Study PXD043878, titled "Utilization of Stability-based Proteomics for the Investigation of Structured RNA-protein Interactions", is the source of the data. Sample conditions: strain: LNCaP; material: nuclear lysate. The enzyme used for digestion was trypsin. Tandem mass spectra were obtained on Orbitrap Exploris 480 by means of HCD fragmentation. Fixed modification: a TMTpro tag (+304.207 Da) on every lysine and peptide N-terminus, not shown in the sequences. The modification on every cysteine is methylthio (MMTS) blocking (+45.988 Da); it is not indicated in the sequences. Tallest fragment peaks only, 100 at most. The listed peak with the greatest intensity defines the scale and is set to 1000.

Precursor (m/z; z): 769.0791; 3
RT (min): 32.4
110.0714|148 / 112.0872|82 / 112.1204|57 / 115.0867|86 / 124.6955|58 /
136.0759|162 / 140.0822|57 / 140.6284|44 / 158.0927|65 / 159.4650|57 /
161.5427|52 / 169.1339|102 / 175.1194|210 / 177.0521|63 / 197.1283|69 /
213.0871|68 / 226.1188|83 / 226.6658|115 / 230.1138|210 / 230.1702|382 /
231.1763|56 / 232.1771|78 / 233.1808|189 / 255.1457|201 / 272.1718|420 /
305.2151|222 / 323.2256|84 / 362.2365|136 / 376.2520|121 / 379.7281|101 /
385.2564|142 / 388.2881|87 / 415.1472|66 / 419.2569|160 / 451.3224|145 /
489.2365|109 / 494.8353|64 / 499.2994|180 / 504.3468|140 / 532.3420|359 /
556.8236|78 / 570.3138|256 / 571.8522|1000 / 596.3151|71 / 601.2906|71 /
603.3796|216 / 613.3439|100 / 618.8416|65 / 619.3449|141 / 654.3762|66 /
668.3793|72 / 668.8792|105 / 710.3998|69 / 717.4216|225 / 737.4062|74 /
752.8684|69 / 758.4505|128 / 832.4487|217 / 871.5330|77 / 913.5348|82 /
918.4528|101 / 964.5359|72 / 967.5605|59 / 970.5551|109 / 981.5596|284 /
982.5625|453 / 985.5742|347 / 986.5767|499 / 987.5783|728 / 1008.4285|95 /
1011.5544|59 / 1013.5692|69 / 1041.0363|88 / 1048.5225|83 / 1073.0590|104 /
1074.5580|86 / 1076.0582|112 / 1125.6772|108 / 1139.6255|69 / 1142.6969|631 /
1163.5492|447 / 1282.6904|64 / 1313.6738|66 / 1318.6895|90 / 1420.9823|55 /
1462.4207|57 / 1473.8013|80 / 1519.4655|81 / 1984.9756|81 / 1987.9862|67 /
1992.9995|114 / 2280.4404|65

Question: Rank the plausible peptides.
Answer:
1. GGLANDSEDPKNNIPR: 0.99

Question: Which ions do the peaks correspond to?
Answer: 112.0872 = Imm-R-NH3, 158.0927 = y1-NH3, 175.1194 = y1, 255.1457 = y2-NH3, 272.1718 = y2, 305.2151 = intact tag, 362.2365 = b1, 385.2564 = y3, 419.2569 = b2, 499.2994 = y4, 504.3468 = a3, 532.3420 = b3, 571.8522 = y7++, 596.3151 = y5-NH3, 603.3796 = b4, 613.3439 = y5, 717.4216 = b5, 737.4062 = y10++, 758.4505 = int(PKNN), 832.4487 = b6, 871.5330 = int(PKNNI), 1048.5225 = b8, 1125.6772 = y7-NH3, 1142.6969 = y7, 1163.5492 = b9, 1473.8013 = y10